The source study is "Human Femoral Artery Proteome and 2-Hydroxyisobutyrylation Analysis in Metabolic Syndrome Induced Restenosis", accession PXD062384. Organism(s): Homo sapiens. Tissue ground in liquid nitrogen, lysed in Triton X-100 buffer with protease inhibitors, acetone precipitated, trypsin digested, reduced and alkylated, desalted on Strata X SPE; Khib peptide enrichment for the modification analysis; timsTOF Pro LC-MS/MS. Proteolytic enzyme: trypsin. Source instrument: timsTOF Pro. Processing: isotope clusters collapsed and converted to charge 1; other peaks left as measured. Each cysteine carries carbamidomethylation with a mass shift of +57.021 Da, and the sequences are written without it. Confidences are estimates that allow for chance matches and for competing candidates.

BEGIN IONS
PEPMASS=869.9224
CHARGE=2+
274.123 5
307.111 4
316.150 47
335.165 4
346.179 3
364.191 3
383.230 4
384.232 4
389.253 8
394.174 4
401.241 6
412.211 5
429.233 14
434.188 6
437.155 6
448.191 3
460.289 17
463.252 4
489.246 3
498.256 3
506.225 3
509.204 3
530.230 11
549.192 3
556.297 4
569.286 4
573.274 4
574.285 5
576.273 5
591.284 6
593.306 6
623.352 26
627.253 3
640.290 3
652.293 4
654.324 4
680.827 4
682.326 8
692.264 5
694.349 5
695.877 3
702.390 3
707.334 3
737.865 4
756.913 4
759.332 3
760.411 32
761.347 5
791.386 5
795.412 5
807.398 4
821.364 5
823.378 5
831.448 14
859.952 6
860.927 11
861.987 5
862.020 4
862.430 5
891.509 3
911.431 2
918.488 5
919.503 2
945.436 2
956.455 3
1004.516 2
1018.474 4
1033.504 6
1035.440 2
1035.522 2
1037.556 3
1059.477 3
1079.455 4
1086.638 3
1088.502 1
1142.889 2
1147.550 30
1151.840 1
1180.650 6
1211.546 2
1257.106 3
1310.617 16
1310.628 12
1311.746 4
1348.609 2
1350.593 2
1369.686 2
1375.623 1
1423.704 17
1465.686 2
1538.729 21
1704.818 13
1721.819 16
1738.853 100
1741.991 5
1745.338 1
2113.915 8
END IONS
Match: SLDLYNDSAHYALTR
Confidence: high, 99%
Lower-ranked matches: none found
PTMs: none
Chemical formula: C76H115N21O26
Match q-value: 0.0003
From protein: Cytoplasmic FMR1-interacting protein 1 (CYFIP1, Q7L576)
Organism: Homo sapiens
Peptide ends: one end was not made by the enzyme
Order taken from the database: S1-L2, L13-R15
Fragment assignments:
y3	389.253
y4	460.289
y5	623.352
y6	760.411
y7	831.448
y8	918.488
y9	1033.504
y10	1147.550
y10++	574.285
y11	1310.617
y12	1423.704
y13	1538.729
b3	316.150
b4	429.233
b7	821.364
b11++	640.290
b12	1350.593
y13-NH3++	761.347
a4	401.241
prec-H2O++	860.927
int DLYN	506.225